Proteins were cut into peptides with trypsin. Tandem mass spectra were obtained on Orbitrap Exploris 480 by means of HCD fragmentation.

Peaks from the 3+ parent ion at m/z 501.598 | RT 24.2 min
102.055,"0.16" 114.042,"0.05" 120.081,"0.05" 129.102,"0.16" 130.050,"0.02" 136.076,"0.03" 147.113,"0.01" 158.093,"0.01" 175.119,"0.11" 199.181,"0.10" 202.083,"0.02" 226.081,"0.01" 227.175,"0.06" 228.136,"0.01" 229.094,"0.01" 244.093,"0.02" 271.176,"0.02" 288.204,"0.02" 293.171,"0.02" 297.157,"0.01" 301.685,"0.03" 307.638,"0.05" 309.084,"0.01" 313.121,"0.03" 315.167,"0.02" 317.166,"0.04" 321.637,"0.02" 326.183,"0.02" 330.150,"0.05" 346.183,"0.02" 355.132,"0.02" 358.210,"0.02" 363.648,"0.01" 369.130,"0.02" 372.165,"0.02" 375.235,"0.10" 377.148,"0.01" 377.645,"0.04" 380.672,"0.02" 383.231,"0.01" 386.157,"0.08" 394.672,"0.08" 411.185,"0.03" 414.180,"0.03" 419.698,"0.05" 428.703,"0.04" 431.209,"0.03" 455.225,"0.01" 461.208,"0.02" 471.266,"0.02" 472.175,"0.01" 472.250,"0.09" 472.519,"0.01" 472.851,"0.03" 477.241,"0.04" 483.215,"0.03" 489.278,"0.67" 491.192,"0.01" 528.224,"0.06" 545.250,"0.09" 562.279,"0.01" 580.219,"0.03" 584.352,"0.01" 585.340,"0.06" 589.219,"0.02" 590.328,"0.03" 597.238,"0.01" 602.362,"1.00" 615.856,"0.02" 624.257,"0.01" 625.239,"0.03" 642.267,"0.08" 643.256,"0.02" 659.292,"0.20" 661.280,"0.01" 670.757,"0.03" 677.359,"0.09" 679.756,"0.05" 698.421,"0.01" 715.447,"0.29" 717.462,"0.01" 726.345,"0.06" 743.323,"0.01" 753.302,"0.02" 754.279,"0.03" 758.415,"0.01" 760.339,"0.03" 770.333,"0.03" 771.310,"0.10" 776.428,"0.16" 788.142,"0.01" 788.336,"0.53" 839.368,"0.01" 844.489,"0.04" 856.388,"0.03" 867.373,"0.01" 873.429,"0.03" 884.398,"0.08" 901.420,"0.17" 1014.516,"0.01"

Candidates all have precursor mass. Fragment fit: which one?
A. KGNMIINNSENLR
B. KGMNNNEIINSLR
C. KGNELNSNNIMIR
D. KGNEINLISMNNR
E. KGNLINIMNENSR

It is B, KGMNNNEIINSLR.

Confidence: confident
Peaks accounted for:
175.12 → y1
288.20 → y2
375.24 → y3
489.28 → y4
602.36 → y5
301.69 → y5(2+)
715.45 → y6
844.49 → y7
317.17 → b3
431.21 → b4
545.25 → b5
659.29 → b6
330.15 → b6(2+)
788.34 → b7
394.67 → b7(2+)
901.42 → b8
158.09 → y1-NH3
271.18 → y2-NH3
358.21 → y3-NH3
471.27 → y4-H2O
472.25 → y4-NH3
584.35 → y5-H2O
585.34 → y5-NH3
293.17 → y5-NH3(2+)
698.42 → y6-NH3
414.18 → b4-NH3
528.22 → b5-NH3
642.27 → b6-NH3
321.64 → b6-NH3(2+)
770.33 → b7-H2O
771.31 → b7-NH3
386.16 → b7-NH3(2+)
884.40 → b8-NH3
760.34 → a7
873.43 → a8
199.18 → internal II-CO
202.08 → internal NS
226.08 → internal NE-H2O
227.18 → internal II
228.14 → internal IN
229.09 → internal NN
244.09 → internal NE
297.16 → internal INS-H2O
315.17 → internal INS
472.18 → internal NNNE
102.06 → imm E